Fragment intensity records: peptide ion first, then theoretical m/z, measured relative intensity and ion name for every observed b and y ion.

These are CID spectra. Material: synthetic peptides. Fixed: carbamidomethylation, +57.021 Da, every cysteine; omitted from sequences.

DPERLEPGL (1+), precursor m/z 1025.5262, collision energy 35
684.404	40	y6
740.357	60	b6
813.446	30	y7
910.499	999	y8

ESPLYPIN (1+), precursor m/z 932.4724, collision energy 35
343.198	999	y3
427.219	40	b4
506.261	180	y4
590.282	919	b5
687.335	50	b6
716.398	819	y6
800.419	200	b7
803.430	20	y7

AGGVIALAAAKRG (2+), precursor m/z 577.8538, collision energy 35
186.087	40	b3
232.140	50	y2
285.156	240	b4
287.177	20	y6 2+
343.719	50	y7 2+
360.235	130	y3
379.238	80	y8 2+
398.240	160	b5
431.272	260	y4
435.780	420	y9 2+
462.287	20	b11 2+
469.277	330	b6
485.314	120	y10 2+
502.310	639	y5
513.825	210	y11 2+
540.338	619	b12 2+
542.335	150	y12 2+
573.347	270	y6
582.361	20	b7
653.398	140	b8
686.431	659	y7
724.435	100	b9
757.468	999	y8
795.472	90	b10
870.552	549	y9
923.567	20	b11
969.620	10	y10
1026.642	20	y11

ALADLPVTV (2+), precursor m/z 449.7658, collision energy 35
185.128	70	b2
219.134	80	y2
256.166	10	b3
318.202	70	y3
371.193	60	b4
415.255	709	y4
484.277	999	b5
528.339	30	y5
680.398	140	b7
714.403	30	y7
781.445	190	b8

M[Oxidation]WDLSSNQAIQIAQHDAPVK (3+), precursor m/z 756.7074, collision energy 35
334.122	100	b2
343.234	30	y3
414.271	60	y4
433.230	10	y8 2+
449.149	140	b3
489.772	30	y9 2+
529.298	20	y5
553.801	10	y10 2+
562.233	110	b4
610.343	30	y11 2+
645.862	60	y12 2+
649.265	50	b5
666.357	40	y6
709.891	60	y13 2+
766.913	50	y14 2+
794.416	30	y7
810.429	170	y15 2+
853.945	809	y16 2+
865.453	50	y8
870.412	20	b15 2+
910.487	480	y17 2+
927.926	30	b16 2+
963.444	30	b17 2+
968.000	999	y18 2+
978.399	30	b8
1011.971	20	b18 2+
1049.436	10	b9
1061.505	130	b19 2+
1106.595	40	y10
1219.679	10	y11
1290.716	10	y12

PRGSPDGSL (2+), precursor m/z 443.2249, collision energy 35
132.102	70	y1
219.134	260	y2
254.161	60	b2
276.155	80	y3
305.651	60	b6 2+
311.183	20	b3
334.162	80	b7 2+
377.678	999	b8 2+
391.182	70	y4
394.698	30	y8 2+
398.215	400	b4
488.235	380	y5
495.267	50	b5
610.294	330	b6
632.289	20	y7
667.316	500	b7
754.348	290	b8

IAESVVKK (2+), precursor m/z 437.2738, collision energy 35
147.113	110	y1
185.128	340	b2
275.208	60	y2
314.171	60	b3
345.213	100	y6 2+
364.221	20	b7 2+
374.276	120	y3
380.732	400	y7 2+
401.203	50	b4
473.345	80	y4
500.271	60	b5
560.377	350	y5
599.340	70	b6
689.419	999	y6
727.435	150	b7
760.456	400	y7